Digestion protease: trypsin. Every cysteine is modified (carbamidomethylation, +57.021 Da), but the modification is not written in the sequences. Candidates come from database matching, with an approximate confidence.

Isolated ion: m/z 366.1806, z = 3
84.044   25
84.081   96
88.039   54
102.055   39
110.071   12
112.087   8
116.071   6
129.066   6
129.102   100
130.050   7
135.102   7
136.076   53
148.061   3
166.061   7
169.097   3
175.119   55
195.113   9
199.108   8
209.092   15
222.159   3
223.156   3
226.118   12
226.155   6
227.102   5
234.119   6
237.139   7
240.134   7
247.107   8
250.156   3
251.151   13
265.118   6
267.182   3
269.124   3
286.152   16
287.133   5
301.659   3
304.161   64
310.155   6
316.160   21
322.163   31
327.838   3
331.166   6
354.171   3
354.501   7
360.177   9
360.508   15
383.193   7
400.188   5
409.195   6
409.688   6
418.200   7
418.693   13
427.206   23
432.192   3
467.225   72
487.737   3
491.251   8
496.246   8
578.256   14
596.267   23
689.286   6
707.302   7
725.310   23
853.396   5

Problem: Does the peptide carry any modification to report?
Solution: No, none to report.

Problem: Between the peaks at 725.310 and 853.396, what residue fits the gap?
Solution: The distance between the peaks is 128.086, which fits the residue mass of lysine (K), 128.095.

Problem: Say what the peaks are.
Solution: y1 at 175.12; y2 at 304.16; y3 at 467.23; y3^2 at 234.12; y4 at 596.27; y5 at 725.31; y6 at 853.40; y6^2 at 427.21; y7^2 at 491.25; y7^3 at 327.84; y2-18 at 286.15; y2-17 at 287.13; y4-18 at 578.26; y5-18 at 707.30; y6-18^2 at 418.20; y6-17^2 at 418.69; b2-18 at 226.12; b2-17 at 227.10; a1 at 88.04; prec-18^3 at 360.18; prec-17^3 at 360.51; imm(E-18) at 84.04; imm(K-17) at 84.08; imm(E) at 102.06; imm(R-17) at 112.09; imm(Y) at 136.08

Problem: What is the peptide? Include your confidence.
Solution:
  DKKEEYER, near certain